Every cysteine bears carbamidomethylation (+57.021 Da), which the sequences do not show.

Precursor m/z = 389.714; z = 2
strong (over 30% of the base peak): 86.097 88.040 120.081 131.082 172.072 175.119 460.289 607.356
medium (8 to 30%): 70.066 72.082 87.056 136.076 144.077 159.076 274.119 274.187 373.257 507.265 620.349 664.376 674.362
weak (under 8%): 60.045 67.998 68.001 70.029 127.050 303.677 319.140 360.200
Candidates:
#1 NGFSVVR - 99%
Modifications: none
Calculated monoisotopic mass: 777.4133 Da
From protein: Methionine aminopeptidase (map, Q88MI1)
Measured neutral mass: 777.413 Da
Stretches of unproven order: none
Peak annotations:
- y1 +R, 175.12
- y2 +V, 274.19
- y3 +V, 373.26
- y4 +S, 460.29
- y5 +F, 607.36
- y6 +G, 664.38
- b2 +NG, 172.07
- b3 +F, 319.14
- a1, 87.06
- a2, 144.08
- immonium S, 60.05
- immonium V, 72.08
- immonium F, 120.08

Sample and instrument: The sample is from Pseudomonas putida KT2440. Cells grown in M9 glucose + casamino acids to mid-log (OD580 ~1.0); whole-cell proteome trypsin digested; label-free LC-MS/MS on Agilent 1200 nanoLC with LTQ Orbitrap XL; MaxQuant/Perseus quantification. The sample: strain: PaW85 (KT2440 isogenic); material: whole cells; genotype: rluA deletion; medium: M9 glucose + casamino acids; time: mid-log phase. Protease for the digest: trypsin. Instrument: LTQ Orbitrap XL.